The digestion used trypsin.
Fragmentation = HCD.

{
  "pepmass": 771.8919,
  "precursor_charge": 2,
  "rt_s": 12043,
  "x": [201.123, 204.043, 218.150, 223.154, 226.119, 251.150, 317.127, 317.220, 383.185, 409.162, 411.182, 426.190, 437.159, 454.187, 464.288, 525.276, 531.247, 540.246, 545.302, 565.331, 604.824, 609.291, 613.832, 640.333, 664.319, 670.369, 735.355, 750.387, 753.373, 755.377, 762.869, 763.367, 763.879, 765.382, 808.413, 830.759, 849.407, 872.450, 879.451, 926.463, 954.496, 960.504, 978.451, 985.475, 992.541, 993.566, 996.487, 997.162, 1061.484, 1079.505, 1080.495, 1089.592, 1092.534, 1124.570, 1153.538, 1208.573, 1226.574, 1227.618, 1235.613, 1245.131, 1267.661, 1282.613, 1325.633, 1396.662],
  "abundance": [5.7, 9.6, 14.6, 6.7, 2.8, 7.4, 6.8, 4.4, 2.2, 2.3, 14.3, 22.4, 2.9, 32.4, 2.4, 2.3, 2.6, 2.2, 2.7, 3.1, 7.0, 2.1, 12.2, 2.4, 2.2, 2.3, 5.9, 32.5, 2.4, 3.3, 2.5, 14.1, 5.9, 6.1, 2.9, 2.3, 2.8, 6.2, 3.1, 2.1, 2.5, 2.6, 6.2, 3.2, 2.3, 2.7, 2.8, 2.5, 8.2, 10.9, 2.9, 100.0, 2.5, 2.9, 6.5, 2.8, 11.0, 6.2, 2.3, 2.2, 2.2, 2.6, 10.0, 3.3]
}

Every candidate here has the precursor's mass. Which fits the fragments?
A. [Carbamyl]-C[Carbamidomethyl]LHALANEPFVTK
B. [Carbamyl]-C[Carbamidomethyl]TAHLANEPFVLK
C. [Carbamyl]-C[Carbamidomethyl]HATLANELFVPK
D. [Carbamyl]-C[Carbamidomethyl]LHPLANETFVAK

D = [Carbamyl]-C[Carbamidomethyl]LHPLANETFVAK.

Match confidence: very high, 99%
Peak annotations:
201.123	y2-17
204.043	b1
218.150	y2
223.154	int LH-28
251.150	int LH
317.127	b2
317.220	y3
426.190	a3
454.187	b3
464.288	y4
531.247	b9-18^2
540.246	b9^2
545.302	y10^2
565.331	y5
604.824	y11-18^2
613.832	y11^2
664.319	b5
670.369	y12^2
735.355	b6
763.367	parent-17^2
808.413	y7
849.407	b7
879.451	y8
978.451	b8
992.541	y9
1061.484	b9-18
1079.505	b9
1089.592	y10
1208.573	b10-18
1226.574	b10
1325.633	b11
1396.662	b12